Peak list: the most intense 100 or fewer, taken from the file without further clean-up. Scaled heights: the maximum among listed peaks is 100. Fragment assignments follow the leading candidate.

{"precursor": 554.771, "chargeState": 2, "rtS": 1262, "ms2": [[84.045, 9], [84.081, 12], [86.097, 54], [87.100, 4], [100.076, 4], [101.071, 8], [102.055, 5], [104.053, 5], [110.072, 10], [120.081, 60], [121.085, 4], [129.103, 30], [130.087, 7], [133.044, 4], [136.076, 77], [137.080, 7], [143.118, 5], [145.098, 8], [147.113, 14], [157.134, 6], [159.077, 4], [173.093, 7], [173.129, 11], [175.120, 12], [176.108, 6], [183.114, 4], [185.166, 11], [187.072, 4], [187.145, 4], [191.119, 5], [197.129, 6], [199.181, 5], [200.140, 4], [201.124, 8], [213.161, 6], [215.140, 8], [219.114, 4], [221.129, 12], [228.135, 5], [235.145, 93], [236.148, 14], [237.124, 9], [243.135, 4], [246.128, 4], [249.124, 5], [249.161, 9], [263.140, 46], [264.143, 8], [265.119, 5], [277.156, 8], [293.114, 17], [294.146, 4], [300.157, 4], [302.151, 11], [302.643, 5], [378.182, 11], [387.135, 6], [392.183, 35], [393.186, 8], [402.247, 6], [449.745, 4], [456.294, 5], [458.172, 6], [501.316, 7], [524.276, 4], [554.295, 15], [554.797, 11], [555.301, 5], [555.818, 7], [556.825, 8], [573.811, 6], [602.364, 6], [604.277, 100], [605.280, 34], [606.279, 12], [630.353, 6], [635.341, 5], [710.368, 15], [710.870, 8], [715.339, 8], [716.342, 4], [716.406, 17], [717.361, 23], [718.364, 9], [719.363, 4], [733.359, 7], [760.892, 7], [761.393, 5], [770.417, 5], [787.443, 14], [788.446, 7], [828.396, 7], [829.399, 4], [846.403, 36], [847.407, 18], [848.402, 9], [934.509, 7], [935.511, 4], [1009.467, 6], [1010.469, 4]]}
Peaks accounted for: 147.113 [y_1]; 378.182 [y_3]; 604.277 [y_5]; 302.643 [y_5^2]; 717.361 [y_6]; 846.403 [y_7]; 1009.467 [y_8]; 263.140 [b_2]; 392.183 [b_3]; 129.103 [y_1-18]; 130.087 [y_1-17]; 200.140 [y_2-18]; 201.124 [y_2-17]; 828.396 [y_7-18]; 235.145 [a_2]; 215.140 [internal EI-28]; 243.135 [internal EI]; 265.119 [internal YE-28]; 293.114 [internal YE]; 387.135 [internal PEC(+57.02)]; 458.172 [internal PEC(+57.02)A]; 84.045 [Imm-E-18]; 84.081 [Imm-K-17]; 86.097 [Imm-L/I]; 102.055 [Imm-E]; 133.044 [Imm-C(cam)]; 136.076 [Imm-Y]; 87.100 [Imm-L/I 13C]; 137.080 [Imm-Y 13C]; 236.148 [a_2 13C]; 264.143 [b_2 13C]; 393.186 [b_3 13C]; 605.280 [y_5 13C]; 606.279 [y_5 13C2]; 718.364 [y_6 13C]; 719.363 [y_6 13C2]; 829.399 [y_7-18 13C]; 847.407 [y_7 13C]; 848.402 [y_7 13C2]; 1010.469 [y_8 13C]
Candidate peptides:
  VYEIPEC(+57.02)AK: 0.99
Modifications: carbamidomethylation on C7
Explained intensity: 62%
Precursor neutral mass: 1107.527 Da

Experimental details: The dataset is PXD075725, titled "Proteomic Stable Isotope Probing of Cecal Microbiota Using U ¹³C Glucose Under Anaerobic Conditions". Experimental condition: organism: mouse cecal microbiota; treatment: 100% U-13C glucose labelling; medium: deoxygenated M9 medium with 0.3 g/L sodium thioglycolate; setting: anaerobic incubation. Proteins were subjected to digestion with trypsin. These are HCD spectra acquired on Orbitrap Fusion Lumos.